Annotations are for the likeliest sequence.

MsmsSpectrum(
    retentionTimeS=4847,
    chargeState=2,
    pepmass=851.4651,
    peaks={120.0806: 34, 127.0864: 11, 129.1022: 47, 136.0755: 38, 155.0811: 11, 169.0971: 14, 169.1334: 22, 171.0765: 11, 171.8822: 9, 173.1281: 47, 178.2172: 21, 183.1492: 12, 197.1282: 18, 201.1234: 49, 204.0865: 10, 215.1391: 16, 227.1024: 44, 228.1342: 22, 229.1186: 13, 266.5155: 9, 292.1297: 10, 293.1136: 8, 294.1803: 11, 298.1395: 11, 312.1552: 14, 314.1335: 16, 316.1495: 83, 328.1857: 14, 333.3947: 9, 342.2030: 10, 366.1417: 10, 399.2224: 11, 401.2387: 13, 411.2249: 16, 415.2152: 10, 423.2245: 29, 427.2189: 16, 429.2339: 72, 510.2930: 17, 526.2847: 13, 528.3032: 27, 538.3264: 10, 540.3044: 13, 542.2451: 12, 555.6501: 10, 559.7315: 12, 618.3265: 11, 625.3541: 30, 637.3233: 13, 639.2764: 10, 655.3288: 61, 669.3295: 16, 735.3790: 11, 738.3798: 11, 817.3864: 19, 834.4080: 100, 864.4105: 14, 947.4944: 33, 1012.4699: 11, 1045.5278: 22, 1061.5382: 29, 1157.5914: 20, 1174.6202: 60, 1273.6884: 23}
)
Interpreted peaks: 120.0806 immonium F; 173.1281 a2; 201.1234 b2; 228.1342 int IN; 229.1186 int ID; 294.1803 y2; 298.1395 b3-H2O; 316.1495 b3; 328.1857 int DLV; 342.2030 int IDL; 401.2387 a4; 411.2249 b4-H2O; 429.2339 b4; 510.2930 b5-H2O; 528.3032 b5; 669.3295 int PNNNTK; 817.3864 y7-NH3; 834.4080 y7; 947.4944 y8; 1061.5382 y9; 1157.5914 y10-NH3; 1174.6202 y10; 1273.6884 y11
Suggested sequence: SIDLVINLPNNNTKF
Conf.: near certain
Other candidates: none
Chemical formula: C76H124N20O24
Error: +3.5 ppm
Intensity explained: 52%
Bond coverage: 8 of 14
Protein's organism: Homo sapiens
Order taken from the database: S1-I2, P9-T13, K14-F15

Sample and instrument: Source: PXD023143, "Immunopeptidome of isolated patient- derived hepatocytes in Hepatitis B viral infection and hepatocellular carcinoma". Derived from Homo sapiens. Sample details: extract: HLA-I bound peptides (immunoprecipitation). Protease treatment was omitted before the peptides were measured. Mass spectrometer Orbitrap Fusion Lumos, fragmentation HCD.